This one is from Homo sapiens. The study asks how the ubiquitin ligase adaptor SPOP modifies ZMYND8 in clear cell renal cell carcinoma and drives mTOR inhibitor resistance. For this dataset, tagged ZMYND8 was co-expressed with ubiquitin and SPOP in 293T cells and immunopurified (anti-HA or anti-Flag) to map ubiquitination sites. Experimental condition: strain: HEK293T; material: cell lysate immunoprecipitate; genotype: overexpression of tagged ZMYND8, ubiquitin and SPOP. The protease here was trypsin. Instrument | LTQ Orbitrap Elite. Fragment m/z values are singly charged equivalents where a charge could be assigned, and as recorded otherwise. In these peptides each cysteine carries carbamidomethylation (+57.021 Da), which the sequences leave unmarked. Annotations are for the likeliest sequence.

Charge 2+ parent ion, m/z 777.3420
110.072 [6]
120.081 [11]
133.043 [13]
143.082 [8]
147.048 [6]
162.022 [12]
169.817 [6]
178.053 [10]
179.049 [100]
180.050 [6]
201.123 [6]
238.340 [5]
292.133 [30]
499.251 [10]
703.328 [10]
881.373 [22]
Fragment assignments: F immonium = 120.081 | C(cam) immonium = 133.043 | b2 = 143.082 | y1 = 179.049 | y1 13C = 180.050 | int(LS) = 201.123 | y2 = 292.133 | b6 = 499.251 | int(PEFSEL) = 703.328 | y7 = 881.373
Hits:
- AAEGGLSSPEFSELC (0.90)
Formula: C65H100N16O26S; Monoisotopic mass: 1552.6715 Da; Intensity explained: 83%; Neutral mass: 1552.669 Da; Specificity: one end was not made by the enzyme; Order not shown by the fragments: E3-L6, P9-E13